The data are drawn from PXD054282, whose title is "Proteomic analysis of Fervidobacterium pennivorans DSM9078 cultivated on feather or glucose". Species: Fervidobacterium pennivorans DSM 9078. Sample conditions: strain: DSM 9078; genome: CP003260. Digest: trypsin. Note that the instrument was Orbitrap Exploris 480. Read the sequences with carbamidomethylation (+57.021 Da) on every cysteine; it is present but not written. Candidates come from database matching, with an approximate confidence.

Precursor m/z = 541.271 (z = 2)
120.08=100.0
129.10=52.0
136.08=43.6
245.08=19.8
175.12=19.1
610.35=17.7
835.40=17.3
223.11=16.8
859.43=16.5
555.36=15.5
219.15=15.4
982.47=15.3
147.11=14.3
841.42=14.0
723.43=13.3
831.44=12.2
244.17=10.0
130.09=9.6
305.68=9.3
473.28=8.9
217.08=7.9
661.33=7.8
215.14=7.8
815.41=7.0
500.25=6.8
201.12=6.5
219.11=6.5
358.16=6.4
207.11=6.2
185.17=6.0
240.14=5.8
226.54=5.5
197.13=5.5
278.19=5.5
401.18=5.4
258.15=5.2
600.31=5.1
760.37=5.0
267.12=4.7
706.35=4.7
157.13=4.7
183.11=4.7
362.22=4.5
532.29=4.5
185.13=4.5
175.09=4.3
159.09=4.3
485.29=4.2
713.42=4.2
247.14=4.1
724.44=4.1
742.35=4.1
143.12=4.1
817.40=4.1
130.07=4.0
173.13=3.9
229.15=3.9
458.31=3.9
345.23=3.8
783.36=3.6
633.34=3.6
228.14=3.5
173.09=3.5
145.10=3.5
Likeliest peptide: VFEREPTFG
How sure: 0.99
Alternative assignments: nothing close
Mods: none
Molecular formula: C50H72N12O15
Intensity explained: 35%
Cleavages seen: 6 of 8
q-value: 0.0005
Protein match: Methyl-accepting transducer domain-containing protein (Ferpe_1331, H9UD15)
Neutral mass: 1080.527 Da
Annotated peaks: [(120.08, "imm. F"), (219.15, "a2"), (223.11, "y2"), (247.14, "b2"), (532.29, "b4"), (633.34, "a5"), (661.33, "b5"), (706.35, "y6"), (831.44, "a7"), (835.40, "y7"), (841.42, "b7-H2O"), (859.43, "b7"), (982.47, "y8")]